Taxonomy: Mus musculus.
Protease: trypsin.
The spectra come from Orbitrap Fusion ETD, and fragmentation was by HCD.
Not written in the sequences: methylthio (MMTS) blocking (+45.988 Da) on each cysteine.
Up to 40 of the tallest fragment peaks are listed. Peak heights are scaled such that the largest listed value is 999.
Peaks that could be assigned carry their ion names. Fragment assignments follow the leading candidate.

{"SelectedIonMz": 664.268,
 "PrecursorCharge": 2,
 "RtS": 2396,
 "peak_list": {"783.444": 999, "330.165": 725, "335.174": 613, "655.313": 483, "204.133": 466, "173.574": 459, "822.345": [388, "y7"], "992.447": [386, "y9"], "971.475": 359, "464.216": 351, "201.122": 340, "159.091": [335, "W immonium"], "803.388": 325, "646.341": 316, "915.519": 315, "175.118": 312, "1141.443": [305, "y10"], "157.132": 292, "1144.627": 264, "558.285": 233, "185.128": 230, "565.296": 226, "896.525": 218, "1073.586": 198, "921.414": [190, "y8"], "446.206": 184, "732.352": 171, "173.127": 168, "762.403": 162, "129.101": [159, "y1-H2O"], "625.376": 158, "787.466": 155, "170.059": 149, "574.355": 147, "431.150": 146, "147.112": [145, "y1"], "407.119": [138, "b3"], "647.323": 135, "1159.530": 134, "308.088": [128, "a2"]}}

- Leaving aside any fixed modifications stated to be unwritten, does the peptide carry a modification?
  Modifications to report: none.

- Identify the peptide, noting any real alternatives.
  WCAVSNSEEEK
Match confidence: confident, 99%
Likely also present: AIAGTGANVIVTGGK [z=2] - b2 185.128, y2 204.133, y6 574.355, y8 787.466, y10 915.519, y12 1073.586, y13 1144.627